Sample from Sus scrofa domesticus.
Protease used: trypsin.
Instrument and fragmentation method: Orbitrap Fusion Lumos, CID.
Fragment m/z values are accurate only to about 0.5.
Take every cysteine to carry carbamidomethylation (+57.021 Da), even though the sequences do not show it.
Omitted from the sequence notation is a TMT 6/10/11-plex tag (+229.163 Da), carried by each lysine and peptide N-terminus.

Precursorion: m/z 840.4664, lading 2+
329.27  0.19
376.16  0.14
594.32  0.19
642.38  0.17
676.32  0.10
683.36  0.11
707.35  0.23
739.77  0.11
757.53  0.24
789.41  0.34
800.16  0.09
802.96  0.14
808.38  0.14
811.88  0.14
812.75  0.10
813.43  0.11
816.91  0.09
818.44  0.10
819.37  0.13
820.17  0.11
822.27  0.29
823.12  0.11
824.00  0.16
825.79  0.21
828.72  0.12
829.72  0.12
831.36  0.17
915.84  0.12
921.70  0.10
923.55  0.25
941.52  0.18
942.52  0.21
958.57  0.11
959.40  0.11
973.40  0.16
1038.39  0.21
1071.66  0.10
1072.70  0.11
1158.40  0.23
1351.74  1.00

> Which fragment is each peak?
329.27 b1; 376.16 y1; 594.32 y3; 642.38 b4; 676.32 y10²⁺; 707.35 y4; 757.53 b5; 822.27 y5; 823.12 y5 M+1; 831.36 parent-H2O²⁺; 923.55 y6; 973.40 b7; 1038.39 y7; 1351.74 y10

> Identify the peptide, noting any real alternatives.
1) VPTDDTDIFAK (confidence 99%)

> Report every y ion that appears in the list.
y1, y3, y4, y5, y6, y7 and y10.

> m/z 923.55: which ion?
The peak at m/z 923.55 is y6: the last 6 residues (TDIFAK), charge 1+.

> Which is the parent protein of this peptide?
AP2-associated protein kinase 1 (A0A8D1M863), residues 1098 to 1108 (shared; other genes: 39).

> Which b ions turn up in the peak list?
b1, b4, b5 and b7.